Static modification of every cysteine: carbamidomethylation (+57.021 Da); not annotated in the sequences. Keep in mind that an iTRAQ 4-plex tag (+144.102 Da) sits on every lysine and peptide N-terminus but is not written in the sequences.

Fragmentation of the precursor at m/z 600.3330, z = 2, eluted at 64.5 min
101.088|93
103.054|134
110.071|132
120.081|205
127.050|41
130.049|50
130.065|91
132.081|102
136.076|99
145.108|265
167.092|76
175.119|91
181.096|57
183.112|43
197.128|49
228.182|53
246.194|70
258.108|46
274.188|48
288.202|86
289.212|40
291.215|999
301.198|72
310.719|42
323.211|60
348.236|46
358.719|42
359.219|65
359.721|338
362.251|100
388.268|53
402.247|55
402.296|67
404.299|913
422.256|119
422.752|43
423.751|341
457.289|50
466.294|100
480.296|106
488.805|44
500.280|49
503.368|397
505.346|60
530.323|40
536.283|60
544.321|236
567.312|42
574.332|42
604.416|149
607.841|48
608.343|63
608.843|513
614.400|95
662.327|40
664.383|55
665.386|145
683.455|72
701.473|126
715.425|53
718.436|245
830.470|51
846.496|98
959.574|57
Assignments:
291.215	y1 +K
422.256	y2 +M
664.383	y4 +EL
536.283	b3 +YLD
274.188	y1-17
136.076	immonium Y
145.108	intact tag
Putative peptide: YLDELMK - likely, 80%

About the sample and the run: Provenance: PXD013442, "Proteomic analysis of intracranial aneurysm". This one is from Homo sapiens. The sample: material: brain vessel tissue; groups in itraq mix: control and three intracranial aneurysm subgroups (pooled). Enzymatic digestion was performed using trypsin. Instrument = LTQ Orbitrap; fragmentation = HCD.